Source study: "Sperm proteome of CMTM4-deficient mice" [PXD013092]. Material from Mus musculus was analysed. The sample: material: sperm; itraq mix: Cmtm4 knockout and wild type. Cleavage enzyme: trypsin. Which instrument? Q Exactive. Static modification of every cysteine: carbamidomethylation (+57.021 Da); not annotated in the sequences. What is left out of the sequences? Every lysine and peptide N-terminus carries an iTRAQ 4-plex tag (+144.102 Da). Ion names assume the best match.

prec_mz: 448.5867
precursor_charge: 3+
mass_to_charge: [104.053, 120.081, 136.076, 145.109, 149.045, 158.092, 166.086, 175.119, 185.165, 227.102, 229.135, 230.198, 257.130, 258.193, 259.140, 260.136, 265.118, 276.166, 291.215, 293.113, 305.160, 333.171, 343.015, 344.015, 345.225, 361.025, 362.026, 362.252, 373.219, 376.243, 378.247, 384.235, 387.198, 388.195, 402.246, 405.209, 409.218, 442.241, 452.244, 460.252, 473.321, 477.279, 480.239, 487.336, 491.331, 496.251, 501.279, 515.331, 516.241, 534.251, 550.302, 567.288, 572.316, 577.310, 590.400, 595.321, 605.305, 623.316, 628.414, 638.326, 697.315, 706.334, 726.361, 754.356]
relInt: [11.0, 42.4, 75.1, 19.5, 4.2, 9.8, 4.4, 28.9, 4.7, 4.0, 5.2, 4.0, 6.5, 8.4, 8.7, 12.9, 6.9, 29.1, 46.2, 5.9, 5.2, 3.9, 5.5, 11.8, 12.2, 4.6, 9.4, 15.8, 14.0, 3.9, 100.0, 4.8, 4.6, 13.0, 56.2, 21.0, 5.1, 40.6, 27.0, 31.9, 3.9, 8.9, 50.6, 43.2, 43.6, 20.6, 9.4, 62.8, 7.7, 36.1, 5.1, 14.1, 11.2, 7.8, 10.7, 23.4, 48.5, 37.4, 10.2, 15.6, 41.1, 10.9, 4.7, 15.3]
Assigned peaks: 291.215 -> y(1) +K, 378.247 -> y(2) +S, 491.331 -> y(3) +I, 590.400 -> y(4) +V, 260.136 -> b(1) +D, 373.219 -> b(2) +L, 460.252 -> b(3) +S, 623.316 -> b(4) +Y, 754.356 -> b(5) +M, 473.321 -> y(3)-H2O, 442.241 -> b(3)-H2O, 605.305 -> b(4)-H2O, 345.225 -> a(2), 595.321 -> a(4), 726.361 -> a(5), 104.053 -> imm. M, 136.076 -> imm. Y, 145.109 -> whole tag
Top candidate: DLSYMVISK 99%
Mods: only the fixed ones
Formula: C55[13C]6H102N12[15N]2O17S
Mass error: -2.0 ppm
Share of listed intensity explained: 43%
Taxon: Mus musculus
Neutral mass: 1342.738 Da
Residues whose order the peaks leave open: none